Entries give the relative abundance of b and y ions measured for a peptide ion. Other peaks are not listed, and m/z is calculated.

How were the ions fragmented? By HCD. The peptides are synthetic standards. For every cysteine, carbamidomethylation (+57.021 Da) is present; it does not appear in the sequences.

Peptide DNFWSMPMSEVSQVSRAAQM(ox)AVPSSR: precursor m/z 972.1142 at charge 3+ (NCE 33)
175.119 : 13 y1
230.077 : 93 b2
377.146 : 40 b3
446.236 : 18 y4
563.225 : 5 b4
650.257 : 10 b5
752.388 : 4 y14++
795.904 : 7 y15++
953.476 : 12 y18++
1018.996 : 6 y19++
1067.523 : 100 y20++
1133.043 : 23 y21++
1176.559 : 43 y22++
1269.599 : 15 y23++

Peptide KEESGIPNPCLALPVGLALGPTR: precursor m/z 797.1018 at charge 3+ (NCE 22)
175.119 : 1 y1
258.145 : 1 b2
373.219 : 7 y3
387.187 : 2 b3
430.241 : 22 y4
474.219 : 1 b4
476.740 : 1 b9++
490.798 : 57 y10++
531.241 : 2 b5
543.325 : 8 y5
547.340 : 10 y11++
556.756 : 3 b10++
582.859 : 1 y12++
613.298 : 12 b11++
614.362 : 7 y6
639.401 : 1 y13++
644.325 : 28 b6
648.816 : 51 b12++
705.358 : 55 b13++
727.446 : 4 y7
741.378 : 1 b7
753.885 : 2 b14++
767.942 : 6 y15++
784.468 : 11 y8
803.419 : 3 b15++
831.930 : 2 b16++
855.421 : 6 b8
873.490 : 6 y17++
883.536 : 3 y9
888.472 : 3 b17++
923.990 : 5 b18++
980.589 : 100 y10
1009.043 : 2 b20++
1093.673 : 6 y11
1112.504 : 1 b10
1164.710 : 5 y12
1225.588 : 1 b11
1277.794 : 1 y13
1296.625 : 6 b12
1409.709 : 12 b13

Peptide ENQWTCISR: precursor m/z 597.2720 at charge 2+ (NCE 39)
175.119 : 29 y1
244.093 : 9 b2
262.151 : 33 y2
372.151 : 7 b3
375.235 : 17 y3
535.266 : 48 y4
636.313 : 100 y5
822.393 : 58 y6
950.451 : 16 y7

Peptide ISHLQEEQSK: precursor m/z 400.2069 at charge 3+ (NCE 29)
147.113 : 86 y1
201.123 : 29 b2
234.145 : 27 y2
338.182 : 49 b3
431.219 : 4 y7++
491.246 : 19 y4
499.749 : 33 y8++
543.265 : 100 y9++
620.289 : 29 y5
748.347 : 26 y6
861.431 : 63 y7

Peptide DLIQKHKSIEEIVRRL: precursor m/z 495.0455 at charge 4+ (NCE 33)
132.102 : 53 y1
229.118 : 37 b2
272.190 : 2 y4++
288.203 : 2 y2
328.732 : 14 y5++
342.202 : 4 b3
343.213 : 1 y8+++
368.211 : 1 b6++
372.224 : 1 y9+++
393.253 : 8 y6++
414.922 : 7 y10+++
432.259 : 8 b7++
457.775 : 8 y7++
460.609 : 27 y11+++
470.261 : 1 b4
475.775 : 3 b8++
503.307 : 20 y12+++
511.959 : 1 b13+++
514.317 : 9 y8++
545.993 : 36 y13+++
557.833 : 47 y9++
583.688 : 100 y14+++
596.838 : 1 b10++
598.356 : 2 b5
621.880 : 26 y10++
661.359 : 2 b11++
690.410 : 35 y11++
754.457 : 19 y12++
818.486 : 3 y13++

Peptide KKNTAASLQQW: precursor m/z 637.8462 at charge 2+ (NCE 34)
205.097 : 100 y1
257.197 : 22 b2
272.166 : 2 b5++
307.685 : 1 b6++
333.156 : 51 y2
351.201 : 8 b7++
371.240 : 9 b3
407.743 : 17 b8++
461.214 : 5 y3
471.772 : 35 b9++
472.288 : 18 b4
535.801 : 17 b10++
543.325 : 23 b5
574.298 : 1 y4
614.362 : 36 b6
661.330 : 1 y5
701.394 : 29 b7
732.367 : 1 y6
814.478 : 44 b8
942.537 : 51 b9
1070.595 : 13 b10